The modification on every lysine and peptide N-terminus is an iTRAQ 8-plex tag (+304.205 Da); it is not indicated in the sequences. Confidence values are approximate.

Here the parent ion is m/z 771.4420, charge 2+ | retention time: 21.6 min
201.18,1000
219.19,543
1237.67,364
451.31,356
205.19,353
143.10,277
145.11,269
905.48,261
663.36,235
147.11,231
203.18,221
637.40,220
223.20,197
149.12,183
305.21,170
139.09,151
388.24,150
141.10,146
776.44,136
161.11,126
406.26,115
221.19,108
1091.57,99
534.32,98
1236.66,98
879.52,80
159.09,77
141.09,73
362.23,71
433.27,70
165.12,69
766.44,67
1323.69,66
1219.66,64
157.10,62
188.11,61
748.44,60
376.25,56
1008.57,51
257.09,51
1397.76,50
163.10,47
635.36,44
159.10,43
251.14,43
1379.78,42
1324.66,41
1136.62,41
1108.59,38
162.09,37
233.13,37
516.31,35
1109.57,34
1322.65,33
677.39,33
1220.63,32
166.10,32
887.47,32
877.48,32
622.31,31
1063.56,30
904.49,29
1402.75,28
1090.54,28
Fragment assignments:
mz,ion
451.31,y1 +K
637.40,y2 +W
766.44,y3 +E
879.52,y4 +L
1008.57,y5 +E
1136.62,y6 +Q
406.26,b1 +T
534.32,b2 +Q
663.36,b3 +E
776.44,b4 +L
905.48,b5 +E
1091.57,b6 +W
516.31,b2-H2O
887.47,b5-H2O
635.36,a3
748.44,a4
159.09,imm. W
305.21,tag ion
Putative peptide: TQELEWK
Confidence in the match: 99%
Modified residues: only the fixed ones; Formula: C56[13C]14H112N16[15N]2O20; Share of listed intensity explained: 27%; Bonds covered: 6 of 6; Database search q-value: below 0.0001; Precursor neutral mass: 1540.869 Da; Residues whose order the peaks leave open: none

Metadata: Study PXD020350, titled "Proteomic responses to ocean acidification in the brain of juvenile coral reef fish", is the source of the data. The sample originates from Acanthochromis polyacanthus. Sample details: material: whole brain; time: juvenile, 5 weeks old; extract: protein, tryptic peptides, SCX fractionated; mixed channels: control and elevated CO2 (short-term, long-term, inter-generational) for sensitive and tolerant parental phenotypes. The peptides result from digestion with trypsin. MS used: Q Exactive HF.